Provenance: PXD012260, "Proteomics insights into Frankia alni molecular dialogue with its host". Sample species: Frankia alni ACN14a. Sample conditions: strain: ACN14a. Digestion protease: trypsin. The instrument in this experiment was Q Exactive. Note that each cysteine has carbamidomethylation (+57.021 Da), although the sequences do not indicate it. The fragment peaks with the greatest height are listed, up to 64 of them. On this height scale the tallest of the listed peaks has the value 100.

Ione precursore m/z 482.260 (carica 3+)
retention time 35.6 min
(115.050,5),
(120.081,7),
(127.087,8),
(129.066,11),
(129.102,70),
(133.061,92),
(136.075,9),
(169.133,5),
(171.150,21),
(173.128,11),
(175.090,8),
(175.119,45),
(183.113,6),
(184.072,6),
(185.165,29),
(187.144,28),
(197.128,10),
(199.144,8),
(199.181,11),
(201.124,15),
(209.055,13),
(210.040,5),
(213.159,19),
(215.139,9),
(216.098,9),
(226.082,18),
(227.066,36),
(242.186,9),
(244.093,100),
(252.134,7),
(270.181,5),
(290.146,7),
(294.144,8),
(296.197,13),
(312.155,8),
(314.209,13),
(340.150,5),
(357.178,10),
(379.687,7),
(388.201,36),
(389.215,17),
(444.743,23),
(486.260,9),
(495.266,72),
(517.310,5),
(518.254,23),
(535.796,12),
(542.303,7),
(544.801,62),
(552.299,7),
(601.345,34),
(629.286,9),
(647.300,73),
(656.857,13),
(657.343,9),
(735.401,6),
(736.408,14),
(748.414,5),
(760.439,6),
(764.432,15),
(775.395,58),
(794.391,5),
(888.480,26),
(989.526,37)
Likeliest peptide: DQIVTLKEEVDR
Conf.: very strong, 99%
Molecular formula: C61H105N17O23; Theoretical neutral mass: 1443.7569 Da; Protein: Proteasome-associated ATPase (arc, Q0RLU1); Position in protein: 92-103; Taxon: Frankia alni; Observed mass: 1443.758 Da
Ion assignments: 173.128: VT-CO internal | 175.119: y1 | 183.113: VT-H2O internal | 185.165: IV-CO internal | 187.144: TL-CO internal | 197.128: TL-H2O internal | 201.124: VT internal | 213.159: IV internal | 215.139: TL internal | 216.098: a2 | 226.082: b2-H2O | 227.066: b2-NH3 | 242.186: LK internal | 244.093: b2 | 290.146: y2 | 296.197: IVT-H2O internal | 314.209: IVT internal | 340.150: b3-NH3 | 357.178: b3 | 379.687: y6-NH3^2 | 388.201: y6^2 | 389.215: y3 | 444.743: y7^2 | 486.260: y8-H2O^2 | 495.266: y8^2 | 518.254: y4 | 535.796: y9-H2O^2 | 544.801: y9^2 | 601.345: y10^2 | 629.286: y5-H2O | 647.300: y5 | 656.857: y11-NH3^2 | 775.395: y6 | 888.480: y7 | 989.526: y8